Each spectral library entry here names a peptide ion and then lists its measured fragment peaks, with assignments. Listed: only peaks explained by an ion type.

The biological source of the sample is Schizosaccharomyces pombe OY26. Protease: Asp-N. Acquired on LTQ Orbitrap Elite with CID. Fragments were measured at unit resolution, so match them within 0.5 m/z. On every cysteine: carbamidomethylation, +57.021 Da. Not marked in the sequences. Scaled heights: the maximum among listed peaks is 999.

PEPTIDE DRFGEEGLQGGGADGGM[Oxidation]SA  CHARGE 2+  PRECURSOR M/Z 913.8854
(438.16;42) (y5)
(535.18;36) (y6-H2O)
(553.20;63) (y6)
(605.23;100) (b5)
(681.16;51) (y8)
(706.22;56) (a6)
(720.32;46) (y9-H2O)
(734.28;242) (b6)
(735.31;65) (b6 isotope)
(738.24;74) (y9)
(752.59;85) (b16^2)
(777.21;131) (y10-H2O)
(791.38;98) (b7)
(795.29;420) (y10)
(796.35;83) (y10 isotope)
(826.13;147) (b17^2)
(860.54;155) (b18-H2O^2)
(869.50;159) (b18^2)
(876.43;237) (a8)
(887.37;57) (b8-NH3)
(1004.47;45) (a9)
(1014.39;61) (b9-H2O)
(1032.48;999) (b9)
(1033.48;320) (b9 isotope)
(1036.40;41) (y12)
(1089.49;189) (b10)
(1090.47;48) (b10 isotope)
(1093.42;114) (y13)
(1094.60;39) (y13 isotope)
(1146.52;139) (b11)
(1203.56;72) (b12)
(1222.46;48) (y14)
(1223.50;44) (y14 isotope)
(1274.52;205) (b13)
(1275.53;73) (b13 isotope)
(1389.64;226) (b14)
(1446.69;50) (b15)
(1447.69;38) (b15 isotope)
(1503.72;50) (b16)
(1555.63;60) (y17)
Match confidence: 99%

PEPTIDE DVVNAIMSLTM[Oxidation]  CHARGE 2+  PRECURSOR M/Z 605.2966
(267.10;539) (y2)
(380.29;195) (y3)
(449.21;307) (y4-H2O)
(467.23;999) (y4)
(481.23;270) (b5-H2O)
(499.11;808) (b5)
(612.37;821) (b6)
(711.40;377) (y6)
(726.44;216) (b7-NH3)
(743.36;893) (b7)
(896.54;282) (y8)
Match confidence: 99%